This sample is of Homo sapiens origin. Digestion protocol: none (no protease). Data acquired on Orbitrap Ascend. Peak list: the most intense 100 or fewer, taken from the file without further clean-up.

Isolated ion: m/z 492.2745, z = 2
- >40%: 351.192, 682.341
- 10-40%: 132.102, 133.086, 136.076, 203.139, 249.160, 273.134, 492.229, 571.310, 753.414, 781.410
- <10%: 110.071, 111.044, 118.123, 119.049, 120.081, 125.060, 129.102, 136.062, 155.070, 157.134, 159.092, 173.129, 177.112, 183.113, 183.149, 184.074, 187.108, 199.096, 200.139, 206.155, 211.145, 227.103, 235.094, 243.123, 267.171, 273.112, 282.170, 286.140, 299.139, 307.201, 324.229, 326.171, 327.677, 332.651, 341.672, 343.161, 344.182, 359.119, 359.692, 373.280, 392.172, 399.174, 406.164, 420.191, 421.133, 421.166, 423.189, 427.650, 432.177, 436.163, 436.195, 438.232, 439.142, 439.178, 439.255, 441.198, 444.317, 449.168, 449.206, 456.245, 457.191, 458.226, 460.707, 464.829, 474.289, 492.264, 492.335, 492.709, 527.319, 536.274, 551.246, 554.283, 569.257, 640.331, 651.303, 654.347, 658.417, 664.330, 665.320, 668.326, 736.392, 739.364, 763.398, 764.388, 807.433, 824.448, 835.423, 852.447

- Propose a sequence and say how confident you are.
  LPLDDQVAL, firm

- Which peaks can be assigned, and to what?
  132.102 (y1+), 203.139 (y2+), 211.145 (b2+), 324.229 (b3+), 439.255 (b4+), 554.283 (b5+), 682.341 (b6+), 781.410 (b7+), 852.447 (b8+), 536.274 (b5-H2O+), 664.330 (b6-H2O+), 665.320 (b6-NH3+), 763.398 (b7-H2O+), 764.388 (b7-NH3+), 835.423 (b8-NH3+), 183.149 (a2+), 654.347 (a6+), 753.414 (a7+), 824.448 (a8+), 326.171 (internal-PLD), 343.161 (internal-DQV), 359.119 (internal-DDQ), 441.198 (internal-PLDD), 569.257 (internal-PLDDQ), 668.326 (internal-PLDDQV)